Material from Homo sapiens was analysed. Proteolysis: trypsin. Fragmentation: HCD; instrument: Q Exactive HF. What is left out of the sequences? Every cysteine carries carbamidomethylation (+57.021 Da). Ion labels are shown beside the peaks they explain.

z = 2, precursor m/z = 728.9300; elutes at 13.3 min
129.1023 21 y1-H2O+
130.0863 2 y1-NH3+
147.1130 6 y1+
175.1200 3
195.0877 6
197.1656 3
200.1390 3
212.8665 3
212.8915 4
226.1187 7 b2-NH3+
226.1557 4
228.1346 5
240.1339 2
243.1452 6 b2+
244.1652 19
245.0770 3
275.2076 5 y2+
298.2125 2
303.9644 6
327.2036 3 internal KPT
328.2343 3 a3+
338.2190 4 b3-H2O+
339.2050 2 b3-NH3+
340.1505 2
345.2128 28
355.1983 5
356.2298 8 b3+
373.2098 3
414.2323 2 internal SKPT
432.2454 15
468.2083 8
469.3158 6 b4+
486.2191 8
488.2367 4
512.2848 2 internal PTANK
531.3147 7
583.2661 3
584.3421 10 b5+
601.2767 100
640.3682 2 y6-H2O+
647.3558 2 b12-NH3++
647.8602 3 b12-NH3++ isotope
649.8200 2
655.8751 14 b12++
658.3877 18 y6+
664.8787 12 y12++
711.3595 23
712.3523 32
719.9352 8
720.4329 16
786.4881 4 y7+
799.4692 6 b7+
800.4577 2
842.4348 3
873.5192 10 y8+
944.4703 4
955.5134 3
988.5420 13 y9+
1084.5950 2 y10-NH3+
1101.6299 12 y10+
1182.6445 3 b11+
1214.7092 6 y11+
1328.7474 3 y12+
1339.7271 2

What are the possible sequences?
KNILDSKPTANKK
Confidence: almost certain